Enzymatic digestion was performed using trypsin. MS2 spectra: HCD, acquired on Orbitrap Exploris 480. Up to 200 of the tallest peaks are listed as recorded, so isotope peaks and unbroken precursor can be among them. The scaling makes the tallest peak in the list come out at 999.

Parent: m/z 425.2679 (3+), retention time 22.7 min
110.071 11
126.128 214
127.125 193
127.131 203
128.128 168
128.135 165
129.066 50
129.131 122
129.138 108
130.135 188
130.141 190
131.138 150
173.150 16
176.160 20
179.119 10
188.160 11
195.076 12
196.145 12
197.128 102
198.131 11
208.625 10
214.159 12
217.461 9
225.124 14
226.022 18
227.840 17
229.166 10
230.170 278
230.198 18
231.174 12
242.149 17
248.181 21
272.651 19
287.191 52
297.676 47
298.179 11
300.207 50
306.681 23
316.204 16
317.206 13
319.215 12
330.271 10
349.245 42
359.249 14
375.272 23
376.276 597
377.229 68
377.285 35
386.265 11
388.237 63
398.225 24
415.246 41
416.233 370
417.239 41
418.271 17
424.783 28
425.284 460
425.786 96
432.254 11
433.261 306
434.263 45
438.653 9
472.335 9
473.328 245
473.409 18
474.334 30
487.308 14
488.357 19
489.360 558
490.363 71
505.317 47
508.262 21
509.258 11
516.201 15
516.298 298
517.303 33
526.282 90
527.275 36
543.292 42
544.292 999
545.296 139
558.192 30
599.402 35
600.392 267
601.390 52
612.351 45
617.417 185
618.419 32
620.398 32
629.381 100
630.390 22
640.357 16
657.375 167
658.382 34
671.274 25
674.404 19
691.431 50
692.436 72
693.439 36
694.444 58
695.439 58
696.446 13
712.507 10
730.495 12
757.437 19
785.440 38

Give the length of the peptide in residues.
Number of residues: 7.

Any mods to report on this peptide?
Yes, the peptide carries a TMT 6/10/11-plex tag on the N-terminus and a TMT 6/10/11-plex tag on K7.

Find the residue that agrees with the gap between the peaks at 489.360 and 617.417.
Observed difference: 128.057. Matching residue: glutamine (Q). Residue mass: 128.059.

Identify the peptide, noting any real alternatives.
#1 [TMT6plex]-GEQIQLK[TMT6plex] - confident

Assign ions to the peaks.
544.292 [b3+] | 376.276 [y1+] | 489.360 [y2+] | 416.233 [b2+] | 516.298 [a3+] | 230.170 [tag ion] | 600.392 [y3-NH3+] | 126.128 [reporter ion] | 127.131 [reporter ion] | 127.125 [reporter ion] | 130.141 [reporter ion] | 130.135 [reporter ion] | 617.417 [y3+] | 128.128 [reporter ion] | 657.375 [b4+] | 128.135 [reporter ion] | 131.138 [reporter ion] | 545.296 [b3+ M+1] | 129.131 [reporter ion] | 129.138 [reporter ion] | 629.381 [a4+] | 526.282 [b3-H2O+] | 490.363 [y2+ M+1] | 388.237 [a2+] | 287.191 [b1+] | 601.390 [y3-NH3+ M+1] | 417.239 [b2+ M+1] | 785.440 [b5+] | 658.382 [b4+ M+1] | 517.303 [a3+ M+1] | 618.419 [y3+ M+1] | 398.225 [b2-H2O+] | 630.390 [a4+ M+1] | 757.437 [a5+] | 242.149 [internal QI] | 359.249 [y1-NH3+] | 231.174 [tag ion M+1] | 730.495 [y4+] | 472.335 [y2-NH3+]

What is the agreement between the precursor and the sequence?
The m/z should be 425.2675 in theory, so the error is +0.9 ppm.

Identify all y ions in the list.
y1, y2, y3 and y4.

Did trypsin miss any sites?
No, none.